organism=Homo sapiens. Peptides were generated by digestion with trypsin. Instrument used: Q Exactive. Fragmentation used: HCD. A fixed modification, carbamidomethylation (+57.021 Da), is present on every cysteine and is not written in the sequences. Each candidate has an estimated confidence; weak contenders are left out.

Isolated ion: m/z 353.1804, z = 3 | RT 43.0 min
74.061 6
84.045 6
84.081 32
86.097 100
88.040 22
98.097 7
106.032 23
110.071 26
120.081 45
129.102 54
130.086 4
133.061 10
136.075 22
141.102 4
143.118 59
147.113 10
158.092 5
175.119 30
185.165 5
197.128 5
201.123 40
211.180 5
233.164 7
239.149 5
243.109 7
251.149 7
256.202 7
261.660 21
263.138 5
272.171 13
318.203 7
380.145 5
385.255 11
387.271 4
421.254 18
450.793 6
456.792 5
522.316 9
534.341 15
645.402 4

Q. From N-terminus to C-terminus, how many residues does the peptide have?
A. 8 residues long.

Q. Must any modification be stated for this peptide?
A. Nope.

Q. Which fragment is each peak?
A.
immonium L/I: 86.10
immonium F: 120.08
y1: 175.12
immonium H: 110.07
a1: 88.04
y4++: 261.66
y2: 272.17
y3: 385.26
y4: 522.32
internal-LH: 251.15
y5++: 318.20
y1-NH3: 158.09

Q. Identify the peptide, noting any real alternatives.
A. DCFLHLPR (prob. 0.99)

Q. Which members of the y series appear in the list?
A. y1, y2, y3, y4 and y5.

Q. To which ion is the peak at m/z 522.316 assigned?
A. m/z: 522.316 | Ion: y4 | Description: the last 4 residues (HLPR), charge 1+

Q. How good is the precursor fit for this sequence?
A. Compared with the calculated m/z (353.1798), the error amounts to +1.8 ppm.